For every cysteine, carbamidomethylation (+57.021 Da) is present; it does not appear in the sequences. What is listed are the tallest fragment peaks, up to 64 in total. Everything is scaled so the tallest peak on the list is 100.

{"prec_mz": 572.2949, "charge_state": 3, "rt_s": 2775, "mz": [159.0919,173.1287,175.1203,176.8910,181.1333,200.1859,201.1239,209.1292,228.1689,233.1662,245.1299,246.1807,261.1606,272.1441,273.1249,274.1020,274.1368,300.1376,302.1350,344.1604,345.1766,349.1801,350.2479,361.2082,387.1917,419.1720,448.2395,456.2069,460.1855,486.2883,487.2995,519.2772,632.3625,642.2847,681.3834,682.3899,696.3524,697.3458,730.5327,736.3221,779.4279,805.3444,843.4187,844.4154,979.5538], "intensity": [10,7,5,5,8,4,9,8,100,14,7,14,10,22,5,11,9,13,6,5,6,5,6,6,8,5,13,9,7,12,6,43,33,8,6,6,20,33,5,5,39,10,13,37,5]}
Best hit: ISGEWYSIFLASDVK
Match probability: 0.99
Not ruled out: n/a
Mods: none
Chemical formula: C81H119N17O24
Precursor error: +0.9 ppm
Intensity explained: 53%
Observed mass: 1713.863 Da
Order taken from the database: I1-S2, G3-E4, W5-Y6, S7-I8, V14-K15
Interpreted peaks: 159.0919 = immonium W, 173.1287 = a2, 201.1239 = b2, 228.1689 = y2-H2O, 246.1807 = y2, 274.1020 = int SGE, 302.1350 = int SDV, 361.2082 = y3, 387.1917 = b4, 448.2395 = y4, 460.1855 = int SGEW, 519.2772 = y5, 632.3625 = y6, 736.3221 = b6, 779.4279 = y7, 805.3444 = b7-H2O, 979.5538 = y9

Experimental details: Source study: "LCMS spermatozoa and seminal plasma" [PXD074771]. The biological source of the sample is Equus caballus. Proteins were proteolysed with trypsin. Acquisition details: instrument Q Exactive HF, fragmentation HCD.